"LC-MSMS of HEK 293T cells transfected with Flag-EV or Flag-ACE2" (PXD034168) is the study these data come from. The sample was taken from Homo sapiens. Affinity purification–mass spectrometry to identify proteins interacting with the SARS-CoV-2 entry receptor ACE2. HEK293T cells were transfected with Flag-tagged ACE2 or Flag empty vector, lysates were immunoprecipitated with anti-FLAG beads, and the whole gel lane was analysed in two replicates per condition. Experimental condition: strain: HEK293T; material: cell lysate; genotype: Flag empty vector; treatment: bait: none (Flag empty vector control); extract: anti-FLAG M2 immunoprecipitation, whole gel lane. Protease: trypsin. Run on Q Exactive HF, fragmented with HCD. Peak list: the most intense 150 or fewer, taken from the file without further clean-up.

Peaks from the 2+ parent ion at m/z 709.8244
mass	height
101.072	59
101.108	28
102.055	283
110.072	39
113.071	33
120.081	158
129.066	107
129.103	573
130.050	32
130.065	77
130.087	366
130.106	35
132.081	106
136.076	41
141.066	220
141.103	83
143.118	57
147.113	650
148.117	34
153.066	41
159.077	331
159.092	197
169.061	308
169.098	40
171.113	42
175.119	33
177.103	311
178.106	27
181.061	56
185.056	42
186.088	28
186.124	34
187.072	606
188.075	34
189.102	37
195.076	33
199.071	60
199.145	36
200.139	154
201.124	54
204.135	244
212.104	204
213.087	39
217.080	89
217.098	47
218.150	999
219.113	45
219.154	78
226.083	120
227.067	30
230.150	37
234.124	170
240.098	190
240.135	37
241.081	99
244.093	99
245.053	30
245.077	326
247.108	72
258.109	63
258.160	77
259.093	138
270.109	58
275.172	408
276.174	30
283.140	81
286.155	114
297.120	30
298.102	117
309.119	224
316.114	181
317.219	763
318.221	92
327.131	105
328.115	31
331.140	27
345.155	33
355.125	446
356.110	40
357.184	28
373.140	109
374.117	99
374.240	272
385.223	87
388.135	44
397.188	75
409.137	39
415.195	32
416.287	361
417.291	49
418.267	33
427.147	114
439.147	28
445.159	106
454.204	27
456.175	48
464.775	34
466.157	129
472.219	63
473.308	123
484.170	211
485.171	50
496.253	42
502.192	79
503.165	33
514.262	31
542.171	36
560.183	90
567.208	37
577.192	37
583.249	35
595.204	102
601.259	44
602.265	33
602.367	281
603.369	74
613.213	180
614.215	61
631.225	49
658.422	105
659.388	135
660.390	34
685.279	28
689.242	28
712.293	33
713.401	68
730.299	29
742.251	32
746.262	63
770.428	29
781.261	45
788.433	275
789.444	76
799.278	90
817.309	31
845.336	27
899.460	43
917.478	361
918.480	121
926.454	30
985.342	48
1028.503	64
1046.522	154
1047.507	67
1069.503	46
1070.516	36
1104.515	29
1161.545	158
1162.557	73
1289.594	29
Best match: EGADEEE(cam)WVVAK (75%); else something else (25%)
Measured neutral mass: 1417.634 Da
What each peak is: int. GA-CO = 101.072 | imm. K = 101.108 | a1 = 102.055 | int. GA = 129.066 | y1-H2O = 129.103 | y1-NH3 = 130.087 | int. VA-CO = 143.118 | y1 = 147.113 | y1+i = 148.117 | a2 = 159.077 | imm. W = 159.092 | b2-H2O = 169.061 | int. VA = 171.113 | b2 = 187.072 | b2+i = 188.075 | int. VV = 199.145 | y2-H2O = 200.139 | y2-NH3 = 201.124 | y2 = 218.150 | y2+i = 219.154 | int. DE-H2O = 227.067 | b3-H2O = 240.098 | int. EE-H2O = 241.081 | int. GAD = 244.093 | int. DE = 245.077 | b3 = 258.109 | int. WV-CO = 258.160 | int. EE = 259.093 | int. WV = 286.155 | int. EE(cam)-H2O = 298.102 | int. EE(cam) = 316.114 | y3 = 317.219 | y3+i = 318.221 | b4-H2O = 355.125 | b4 = 373.140 | int. WVV = 385.223 | y4 = 416.287 | y4+i = 417.291 | int. EEE(cam)-H2O = 427.147 | int. EEE(cam) = 445.159 | int. E(cam)WV = 472.219 | b5-H2O = 484.170 | b5-H2O+i = 485.171 | int. EE(cam)W = 502.192 | int. DEEE(cam) = 560.183 | int. EE(cam)WV = 601.259 | int. EE(cam)WV+i = 602.265 | y5 = 602.367 | y5+i = 603.369 | b6-H2O = 613.213 | b6-H2O+i = 614.215 | b6 = 631.225 | y6-H2O = 770.428 | y6 = 788.433 | b7-H2O = 799.278 | y7-H2O = 899.460 | y7 = 917.478 | y7+i = 918.480 | y8-H2O = 1028.503 | y8 = 1046.522 | y9 = 1161.545 | y9+i = 1162.557 | y11 = 1289.594